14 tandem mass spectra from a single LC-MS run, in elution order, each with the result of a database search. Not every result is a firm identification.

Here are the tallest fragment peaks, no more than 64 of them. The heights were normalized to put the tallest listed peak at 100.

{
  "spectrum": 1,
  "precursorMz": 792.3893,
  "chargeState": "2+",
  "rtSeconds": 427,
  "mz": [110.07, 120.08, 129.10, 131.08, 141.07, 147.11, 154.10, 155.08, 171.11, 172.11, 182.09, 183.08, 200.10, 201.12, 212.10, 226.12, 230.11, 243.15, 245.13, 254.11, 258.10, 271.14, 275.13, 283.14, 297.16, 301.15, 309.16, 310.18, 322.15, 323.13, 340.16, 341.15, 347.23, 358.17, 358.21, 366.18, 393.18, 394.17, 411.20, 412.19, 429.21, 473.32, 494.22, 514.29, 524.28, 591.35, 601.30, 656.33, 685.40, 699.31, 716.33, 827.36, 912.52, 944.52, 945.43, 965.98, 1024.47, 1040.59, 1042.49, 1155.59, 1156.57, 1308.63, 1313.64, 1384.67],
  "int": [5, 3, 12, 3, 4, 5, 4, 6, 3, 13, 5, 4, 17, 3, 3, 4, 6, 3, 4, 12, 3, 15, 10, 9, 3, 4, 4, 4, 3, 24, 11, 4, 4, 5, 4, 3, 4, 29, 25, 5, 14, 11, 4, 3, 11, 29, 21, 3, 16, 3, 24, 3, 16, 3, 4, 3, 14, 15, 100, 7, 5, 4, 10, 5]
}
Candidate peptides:
1. QAASAIPTQN(deam)GSFYK: almost certain
Explained peaks: 147.11 -> y1, 310.18 -> y2, 601.30 -> y5, 716.33 -> y6, 945.43 -> y8, 1042.49 -> y9, 1313.64 -> y12, 1384.67 -> y13, 200.10 -> b2, 271.14 -> b3, 358.17 -> b4, 429.21 -> b5, 129.10 -> y1-H2O, 827.36 -> y7-NH3, 1024.47 -> y9-H2O, 182.09 -> b2-H2O, 183.08 -> b2-NH3, 254.11 -> b3-NH3, 340.16 -> b4-H2O, 341.15 -> b4-NH3, 411.20 -> b5-H2O, 412.19 -> b5-NH3, 524.28 -> b6-H2O, 172.11 -> a2, 243.15 -> a3, 212.10 -> int TQ-H2O, 230.11 -> int TQ, 301.15 -> int AASA, 120.08 -> imm. F

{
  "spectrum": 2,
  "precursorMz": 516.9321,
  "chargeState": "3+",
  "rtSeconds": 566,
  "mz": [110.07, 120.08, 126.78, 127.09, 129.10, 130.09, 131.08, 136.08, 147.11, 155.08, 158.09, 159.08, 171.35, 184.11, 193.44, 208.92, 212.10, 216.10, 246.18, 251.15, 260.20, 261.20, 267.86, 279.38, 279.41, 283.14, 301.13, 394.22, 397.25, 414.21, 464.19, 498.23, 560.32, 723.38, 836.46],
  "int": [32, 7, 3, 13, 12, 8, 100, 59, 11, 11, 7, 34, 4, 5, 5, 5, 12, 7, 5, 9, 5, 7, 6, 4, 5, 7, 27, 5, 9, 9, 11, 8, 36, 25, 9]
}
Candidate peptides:
1. SAGPNATNLYYHLK: almost certain
Explained peaks: 147.11 -> y1, 260.20 -> y2, 397.25 -> y3, 560.32 -> y4, 723.38 -> y5, 836.46 -> y6, 159.08 -> b2, 216.10 -> b3, 498.23 -> b6, 129.10 -> y1-H2O, 130.09 -> y1-NH3, 131.08 -> a2, 127.09 -> int GP-CO, 155.08 -> int GP, 184.11 -> int PN-CO, 212.10 -> int PN, 251.15 -> int HL, 283.14 -> int PNA, 301.13 -> int YH, 414.21 -> int YHL, 464.19 -> int YYH, 110.07 -> imm. H, 136.08 -> imm. Y

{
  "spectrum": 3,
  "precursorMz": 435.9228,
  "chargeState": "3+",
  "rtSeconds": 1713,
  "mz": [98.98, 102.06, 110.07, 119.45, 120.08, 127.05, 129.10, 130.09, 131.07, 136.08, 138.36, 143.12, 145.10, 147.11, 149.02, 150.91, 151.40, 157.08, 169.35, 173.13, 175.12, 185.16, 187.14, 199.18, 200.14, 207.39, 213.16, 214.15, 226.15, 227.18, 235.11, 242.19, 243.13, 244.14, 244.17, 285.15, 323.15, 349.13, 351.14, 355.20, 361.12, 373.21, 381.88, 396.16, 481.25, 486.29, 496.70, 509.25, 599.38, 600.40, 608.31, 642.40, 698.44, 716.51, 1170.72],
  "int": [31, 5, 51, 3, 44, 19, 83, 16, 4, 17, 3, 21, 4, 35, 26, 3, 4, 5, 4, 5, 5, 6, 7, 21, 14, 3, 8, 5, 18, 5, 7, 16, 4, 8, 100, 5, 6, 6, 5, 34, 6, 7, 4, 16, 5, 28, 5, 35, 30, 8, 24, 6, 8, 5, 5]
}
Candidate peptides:
1. (cam)-NSHLVVLIEPK: about even
2. NSH(cam)LVVLIEPK: less likely
The peaks do not settle the modification site.
Explained peaks (first sequence): 147.11 -> y1, 244.17 -> y2, 373.21 -> y3, 486.29 -> y4, 599.38 -> y5, 698.44 -> y6, 396.16 -> b3, 509.25 -> b4, 608.31 -> b5, 129.10 -> y1-H2O, 130.09 -> y1-NH3, 226.15 -> y2-H2O, 355.20 -> y3-H2O, 481.25 -> a4, 185.16 -> int LV-CO, 199.18 -> int LI-CO, 213.16 -> int LV, 227.18 -> int LI, 243.13 -> int IE, 102.06 -> imm. E, 110.07 -> imm. H

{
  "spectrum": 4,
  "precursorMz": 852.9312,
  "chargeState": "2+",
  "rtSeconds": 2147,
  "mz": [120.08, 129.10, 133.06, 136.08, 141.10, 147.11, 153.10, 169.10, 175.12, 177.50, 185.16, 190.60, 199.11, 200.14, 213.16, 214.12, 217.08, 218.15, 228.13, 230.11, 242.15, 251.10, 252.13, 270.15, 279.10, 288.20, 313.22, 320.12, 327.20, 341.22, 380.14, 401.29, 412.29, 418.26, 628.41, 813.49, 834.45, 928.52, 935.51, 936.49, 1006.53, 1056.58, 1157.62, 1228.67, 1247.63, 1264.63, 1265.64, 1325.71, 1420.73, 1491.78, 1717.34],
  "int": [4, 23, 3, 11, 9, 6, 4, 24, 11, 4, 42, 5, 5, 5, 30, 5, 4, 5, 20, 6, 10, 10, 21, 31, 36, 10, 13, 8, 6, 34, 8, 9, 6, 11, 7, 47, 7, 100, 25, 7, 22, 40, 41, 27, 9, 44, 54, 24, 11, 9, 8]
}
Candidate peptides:
1. YDTPATQN(deam)GQNLIIR: almost certain
Explained peaks: 175.12 -> y1, 288.20 -> y2, 401.29 -> y3, 628.41 -> y5, 813.49 -> y7, 928.52 -> y8, 1056.58 -> y9, 1157.62 -> y10, 1228.67 -> y11, 1325.71 -> y12, 279.10 -> b2, 380.14 -> b3, 251.10 -> a2, 141.10 -> int PA-CO, 169.10 -> int PA, 199.11 -> int TP, 200.14 -> int NL-CO, 217.08 -> int DT, 228.13 -> int NL, 230.11 -> int TQ, 252.13 -> int TPA-H2O, 270.15 -> int TPA, 341.22 -> int NLI, 136.08 -> imm. Y

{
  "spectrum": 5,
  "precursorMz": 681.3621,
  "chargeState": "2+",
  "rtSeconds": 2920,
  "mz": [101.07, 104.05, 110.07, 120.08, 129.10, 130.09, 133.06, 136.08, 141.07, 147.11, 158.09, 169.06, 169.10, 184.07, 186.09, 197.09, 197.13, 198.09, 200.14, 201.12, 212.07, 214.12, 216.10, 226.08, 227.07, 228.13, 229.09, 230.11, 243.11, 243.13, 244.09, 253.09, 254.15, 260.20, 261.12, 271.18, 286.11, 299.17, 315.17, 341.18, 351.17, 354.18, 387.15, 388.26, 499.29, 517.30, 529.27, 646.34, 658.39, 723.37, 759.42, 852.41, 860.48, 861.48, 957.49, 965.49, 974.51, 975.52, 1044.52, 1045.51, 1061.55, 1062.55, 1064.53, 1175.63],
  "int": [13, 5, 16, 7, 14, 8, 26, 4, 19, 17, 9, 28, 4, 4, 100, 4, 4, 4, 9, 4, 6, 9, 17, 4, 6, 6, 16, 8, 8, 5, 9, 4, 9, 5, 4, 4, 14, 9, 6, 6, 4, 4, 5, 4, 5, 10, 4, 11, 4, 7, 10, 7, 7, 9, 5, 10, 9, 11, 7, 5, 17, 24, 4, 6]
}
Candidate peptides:
1. ANLSNTLEEQLK isolated at M+2: almost certain
Explained peaks: 147.11 -> y1, 260.20 -> y2, 388.26 -> y3, 517.30 -> y4, 646.34 -> y5, 759.42 -> y6, 860.48 -> y7, 1061.55 -> y9, 186.09 -> b2, 299.17 -> b3, 129.10 -> y1-H2O, 130.09 -> y1-NH3, 499.29 -> y4-H2O, 957.49 -> y8-NH3, 1044.52 -> y9-NH3, 169.06 -> b2-NH3, 158.09 -> a2, 271.18 -> a3, 198.09 -> int NT-H2O, 200.14 -> int NL-CO, 201.12 -> int LS, 216.10 -> int NT, 228.13 -> int NL, 243.13 -> int LE, 315.17 -> int NLS, 387.15 -> int EEQ, 101.07 -> imm. Q, 861.48 -> y7 M+1, 1062.55 -> y9 M+1

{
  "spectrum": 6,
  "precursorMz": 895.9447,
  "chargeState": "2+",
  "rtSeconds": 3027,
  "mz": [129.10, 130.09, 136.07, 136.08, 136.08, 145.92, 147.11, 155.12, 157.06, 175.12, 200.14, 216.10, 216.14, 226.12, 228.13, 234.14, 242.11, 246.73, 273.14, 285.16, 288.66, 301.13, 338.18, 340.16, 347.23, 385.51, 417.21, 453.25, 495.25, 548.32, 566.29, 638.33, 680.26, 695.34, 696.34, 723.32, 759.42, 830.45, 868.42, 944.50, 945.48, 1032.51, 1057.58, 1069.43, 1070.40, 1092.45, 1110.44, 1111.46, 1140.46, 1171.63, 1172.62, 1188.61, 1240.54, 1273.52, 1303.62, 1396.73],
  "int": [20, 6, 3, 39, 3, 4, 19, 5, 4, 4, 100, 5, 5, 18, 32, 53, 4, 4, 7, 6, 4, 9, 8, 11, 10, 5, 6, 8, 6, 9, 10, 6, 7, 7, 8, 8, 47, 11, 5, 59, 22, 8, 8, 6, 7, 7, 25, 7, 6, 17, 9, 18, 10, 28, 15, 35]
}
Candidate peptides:
1. DISATNGVSHLEANFSK isolated at M+1: more likely than not
2. DISATN(deam)GVSHLEANFSK: less likely
Deamidation and a 13C precursor both add about 1 Da.
Explained peaks (first sequence): 147.11 -> y1, 234.14 -> y2, 495.25 -> y4, 566.29 -> y5, 695.34 -> y6, 945.48 -> y8, 1032.51 -> y9, 1188.61 -> y11, 129.10 -> y1-H2O, 130.09 -> y1-NH3, 216.14 -> y2-H2O, 338.18 -> int SHL, 696.34 -> y6 M+1

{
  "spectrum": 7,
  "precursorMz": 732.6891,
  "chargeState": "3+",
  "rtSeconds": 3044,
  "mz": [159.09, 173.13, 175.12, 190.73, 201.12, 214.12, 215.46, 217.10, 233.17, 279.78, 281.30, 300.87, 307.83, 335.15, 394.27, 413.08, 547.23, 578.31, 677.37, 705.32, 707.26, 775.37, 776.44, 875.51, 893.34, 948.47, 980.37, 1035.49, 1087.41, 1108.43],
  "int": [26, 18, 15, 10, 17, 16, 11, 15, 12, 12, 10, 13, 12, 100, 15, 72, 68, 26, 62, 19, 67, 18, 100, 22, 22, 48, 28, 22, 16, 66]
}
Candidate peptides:
1. IAH(cam)QAVVVNVGASWC(cam)PDC(cam)R: less likely
2. (cam)-IAHQAVVVNVGASWC(cam)PDC(cam)R: less likely
The peaks do not settle the modification site.
Explained peaks (first sequence): 175.12 -> y1, 335.15 -> y2, 547.23 -> y4, 707.26 -> y5, 893.34 -> y6, 980.37 -> y7, 1108.43 -> y9, 578.31 -> b5, 677.37 -> b6, 776.44 -> b7, 875.51 -> b8, 214.12 -> int VN, 159.09 -> imm. W

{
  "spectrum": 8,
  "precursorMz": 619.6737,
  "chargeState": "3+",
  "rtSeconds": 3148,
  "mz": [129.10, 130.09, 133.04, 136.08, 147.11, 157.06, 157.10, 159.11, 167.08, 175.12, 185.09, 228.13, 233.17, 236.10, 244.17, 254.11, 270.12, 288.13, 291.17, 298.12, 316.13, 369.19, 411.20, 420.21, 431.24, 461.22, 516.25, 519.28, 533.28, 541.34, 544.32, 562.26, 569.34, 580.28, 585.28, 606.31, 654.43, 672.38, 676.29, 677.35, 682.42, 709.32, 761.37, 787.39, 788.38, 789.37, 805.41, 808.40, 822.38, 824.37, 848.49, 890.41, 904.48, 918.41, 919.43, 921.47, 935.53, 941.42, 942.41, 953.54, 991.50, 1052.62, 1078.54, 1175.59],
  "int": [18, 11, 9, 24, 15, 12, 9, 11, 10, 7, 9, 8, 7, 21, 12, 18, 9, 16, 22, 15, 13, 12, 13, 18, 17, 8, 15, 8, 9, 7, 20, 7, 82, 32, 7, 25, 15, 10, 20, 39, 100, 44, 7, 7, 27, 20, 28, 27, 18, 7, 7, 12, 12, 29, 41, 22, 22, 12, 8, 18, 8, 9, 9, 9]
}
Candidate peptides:
1. (cam)-RIIEIPSSVQASVEGSK: about even
2. RIIE(cam)IPSSVQASVEGSK: less likely
The peaks do not settle the modification site.
Explained peaks (first sequence): 147.11 -> y1, 291.17 -> y3, 420.21 -> y4, 519.28 -> y5, 606.31 -> y6, 677.35 -> y7, 805.41 -> y8, 904.48 -> y9, 991.50 -> y10, 1078.54 -> y11, 1175.59 -> y12, 569.34 -> b4, 682.42 -> b5, 953.54 -> b8, 1052.62 -> b9, 129.10 -> y1-H2O, 130.09 -> y1-NH3, 787.39 -> y8-H2O, 788.38 -> y8-NH3, 848.49 -> b7-H2O, 935.53 -> b8-H2O, 541.34 -> a4, 654.43 -> a5, 157.10 -> int PS-CO, 167.08 -> int PS-H2O, 185.09 -> int PS, 228.13 -> int VQ

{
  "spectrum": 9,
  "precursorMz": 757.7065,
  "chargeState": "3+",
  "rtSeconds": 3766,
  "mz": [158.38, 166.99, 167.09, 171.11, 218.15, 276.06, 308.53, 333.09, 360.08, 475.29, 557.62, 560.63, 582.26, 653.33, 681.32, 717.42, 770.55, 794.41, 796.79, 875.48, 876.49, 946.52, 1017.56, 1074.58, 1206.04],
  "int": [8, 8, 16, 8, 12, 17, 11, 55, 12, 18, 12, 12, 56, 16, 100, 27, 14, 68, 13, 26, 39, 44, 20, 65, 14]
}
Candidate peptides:
1. (cam)-HTTNAVIC(cam)DGAGAASALETGVAK: less likely
2. H(cam)TTNAVIC(cam)DGAGAASALETGVAK: less likely
The peaks do not settle the modification site.
Explained peaks (first sequence): 218.15 -> y2, 475.29 -> y5, 717.42 -> y7, 875.48 -> y9, 946.52 -> y10, 1017.56 -> y11, 1074.58 -> y12, 582.26 -> b5, 681.32 -> b6, 794.41 -> b7, 167.09 -> a1, 653.33 -> a6, 171.11 -> int AV, 276.06 -> int C(cam)D, 333.09 -> int C(cam)DG

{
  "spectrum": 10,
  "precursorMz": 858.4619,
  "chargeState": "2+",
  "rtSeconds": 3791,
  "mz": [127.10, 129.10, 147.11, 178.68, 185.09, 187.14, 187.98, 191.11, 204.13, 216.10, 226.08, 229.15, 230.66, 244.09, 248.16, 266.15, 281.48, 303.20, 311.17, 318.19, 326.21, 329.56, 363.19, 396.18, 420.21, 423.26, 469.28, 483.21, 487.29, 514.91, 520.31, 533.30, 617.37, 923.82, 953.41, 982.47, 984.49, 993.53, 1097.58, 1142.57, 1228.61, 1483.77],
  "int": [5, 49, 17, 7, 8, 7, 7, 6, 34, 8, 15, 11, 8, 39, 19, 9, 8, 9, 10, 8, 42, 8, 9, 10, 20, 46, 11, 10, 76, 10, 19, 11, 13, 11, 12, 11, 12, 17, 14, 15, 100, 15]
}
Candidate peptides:
1. GVERPAIC(cam)TLMPSVGK isolated at M+1: highly likely
Explained peaks: 147.11 -> y1, 204.13 -> y2, 303.20 -> y3, 487.29 -> y5, 984.49 -> b9, 1097.58 -> b10, 1228.61 -> b11, 469.28 -> y5-H2O, 129.10 -> a2, 185.09 -> int PS

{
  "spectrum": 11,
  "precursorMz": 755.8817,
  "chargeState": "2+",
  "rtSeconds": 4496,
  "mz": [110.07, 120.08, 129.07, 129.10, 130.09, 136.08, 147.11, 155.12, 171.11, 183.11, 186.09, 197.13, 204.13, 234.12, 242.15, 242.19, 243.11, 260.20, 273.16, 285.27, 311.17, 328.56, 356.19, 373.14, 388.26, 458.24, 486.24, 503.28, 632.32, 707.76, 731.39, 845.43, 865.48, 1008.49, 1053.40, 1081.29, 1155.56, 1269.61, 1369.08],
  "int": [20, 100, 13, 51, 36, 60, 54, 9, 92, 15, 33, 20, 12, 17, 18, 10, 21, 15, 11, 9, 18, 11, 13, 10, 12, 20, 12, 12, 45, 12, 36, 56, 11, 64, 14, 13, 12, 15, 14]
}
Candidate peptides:
1. IGANFYNVEN(deam)QIK: highly likely
Explained peaks: 147.11 -> y1, 260.20 -> y2, 388.26 -> y3, 503.28 -> y4, 632.32 -> y5, 731.39 -> y6, 845.43 -> y7, 1155.56 -> y9, 1269.61 -> y10, 171.11 -> b2, 242.15 -> b3, 356.19 -> b4, 129.10 -> y1-H2O, 130.09 -> y1-NH3, 486.24 -> b5-NH3, 129.07 -> int GA, 186.09 -> int AN, 243.11 -> int GAN, 373.14 -> int EN(deam)Q, 120.08 -> imm. F, 136.08 -> imm. Y

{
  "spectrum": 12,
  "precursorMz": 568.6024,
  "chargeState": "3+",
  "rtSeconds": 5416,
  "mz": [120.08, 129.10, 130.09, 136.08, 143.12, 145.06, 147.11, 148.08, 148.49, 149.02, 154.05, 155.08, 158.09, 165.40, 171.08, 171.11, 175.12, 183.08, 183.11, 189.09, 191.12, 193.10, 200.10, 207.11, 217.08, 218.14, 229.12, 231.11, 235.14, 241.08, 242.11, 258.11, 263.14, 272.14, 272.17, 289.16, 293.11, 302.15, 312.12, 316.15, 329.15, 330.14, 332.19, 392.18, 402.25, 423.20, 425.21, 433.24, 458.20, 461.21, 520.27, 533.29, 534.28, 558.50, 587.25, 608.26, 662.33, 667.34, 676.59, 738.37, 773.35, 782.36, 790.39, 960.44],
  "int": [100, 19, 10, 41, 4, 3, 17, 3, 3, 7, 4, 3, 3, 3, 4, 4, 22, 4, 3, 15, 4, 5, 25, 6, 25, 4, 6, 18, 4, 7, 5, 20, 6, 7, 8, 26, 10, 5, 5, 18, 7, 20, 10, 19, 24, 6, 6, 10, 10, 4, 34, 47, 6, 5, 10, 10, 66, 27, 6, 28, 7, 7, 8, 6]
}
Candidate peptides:
1. SEVYEVEEAFSTGQK isolated at M+1: almost certain
Explained peaks: 147.11 -> y1, 332.19 -> y3, 433.24 -> y4, 520.27 -> y5, 667.34 -> y6, 738.37 -> y7, 217.08 -> b2, 316.15 -> b3, 608.26 -> b5, 129.10 -> y1-H2O, 130.09 -> y1-NH3, 425.21 -> y8-H2O²⁺, 189.09 -> a2, 229.12 -> int EV, 235.14 -> int VY-CO, 263.14 -> int VY, 293.11 -> int YE, 392.18 -> int EVY, 120.08 -> imm. F, 136.08 -> imm. Y

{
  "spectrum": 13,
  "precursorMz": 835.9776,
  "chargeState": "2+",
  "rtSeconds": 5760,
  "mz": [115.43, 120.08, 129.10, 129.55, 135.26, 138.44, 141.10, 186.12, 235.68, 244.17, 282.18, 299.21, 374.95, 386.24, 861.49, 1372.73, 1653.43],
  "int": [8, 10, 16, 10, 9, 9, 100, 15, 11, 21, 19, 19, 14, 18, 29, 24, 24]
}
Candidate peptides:
1. (cam)-KLSPDLVVTFVGNPK: less likely
Explained peaks: 244.17 -> y2, 861.49 -> y8, 1372.73 -> y13, 186.12 -> b1, 299.21 -> b2, 386.24 -> b3, 129.10 -> y1-H2O, 282.18 -> b2-NH3, 120.08 -> imm. F

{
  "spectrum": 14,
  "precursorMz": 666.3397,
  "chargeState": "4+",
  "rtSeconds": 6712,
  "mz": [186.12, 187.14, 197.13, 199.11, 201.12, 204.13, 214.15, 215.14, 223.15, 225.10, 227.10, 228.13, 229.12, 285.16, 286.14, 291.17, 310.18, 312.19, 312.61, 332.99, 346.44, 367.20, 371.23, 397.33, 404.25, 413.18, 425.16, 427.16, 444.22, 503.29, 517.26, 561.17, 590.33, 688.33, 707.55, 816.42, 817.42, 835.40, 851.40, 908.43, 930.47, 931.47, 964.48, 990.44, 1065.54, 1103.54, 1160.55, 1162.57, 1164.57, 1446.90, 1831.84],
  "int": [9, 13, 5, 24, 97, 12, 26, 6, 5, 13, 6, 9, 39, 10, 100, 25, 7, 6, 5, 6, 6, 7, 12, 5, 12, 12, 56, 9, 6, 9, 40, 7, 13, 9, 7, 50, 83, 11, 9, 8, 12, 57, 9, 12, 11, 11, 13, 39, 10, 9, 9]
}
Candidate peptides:
1. SHNQH(cam)SIEIGVQIPTIYNTYYK: less likely
2. SHNQHSIE(cam)IGVQIPTIYNTYYK: less likely
The peaks do not settle the modification site.
Explained peaks (first sequence): 310.18 -> y2, 688.33 -> y5, 851.40 -> y6, 964.48 -> y7, 1065.54 -> y8, 1162.57 -> y9, 225.10 -> b2, 990.44 -> b8, 1103.54 -> b9, 1160.55 -> b10

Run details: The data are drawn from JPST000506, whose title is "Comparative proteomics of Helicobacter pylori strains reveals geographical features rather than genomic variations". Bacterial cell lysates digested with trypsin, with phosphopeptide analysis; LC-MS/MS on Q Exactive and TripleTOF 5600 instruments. Sample details: organism: Helicobacter pylori. Digestion protease: trypsin.